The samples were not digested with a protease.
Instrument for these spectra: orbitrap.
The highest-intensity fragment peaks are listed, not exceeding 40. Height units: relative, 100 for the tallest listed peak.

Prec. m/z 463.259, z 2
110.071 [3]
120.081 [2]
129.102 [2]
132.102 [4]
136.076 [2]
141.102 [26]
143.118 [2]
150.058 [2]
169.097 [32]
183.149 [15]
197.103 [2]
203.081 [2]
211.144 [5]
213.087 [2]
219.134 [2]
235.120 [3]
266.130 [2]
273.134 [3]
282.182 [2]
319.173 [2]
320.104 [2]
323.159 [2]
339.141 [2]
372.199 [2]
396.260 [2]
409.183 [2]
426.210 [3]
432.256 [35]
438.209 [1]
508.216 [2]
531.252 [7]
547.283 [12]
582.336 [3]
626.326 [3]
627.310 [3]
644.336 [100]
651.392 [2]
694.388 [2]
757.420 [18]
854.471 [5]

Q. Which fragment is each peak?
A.
ion	m/z
y1	132.10
a2	141.10
b2	169.10
int. PL-CO	183.15
int. PL	211.14
int. PD	213.09
y2	219.13
b3	282.18
int. PDGR	426.21
y4	432.26
y5	547.28
y6-H2O	626.33
y6-NH3	627.31
y6	644.34
y7	757.42
y8	854.47

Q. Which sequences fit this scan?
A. APLPDGRSL
Reliability: secure, 99%
Could also be: -

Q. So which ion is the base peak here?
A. The peak at m/z 644.336 is y6: the last 6 residues (PDGRSL), charge 1+.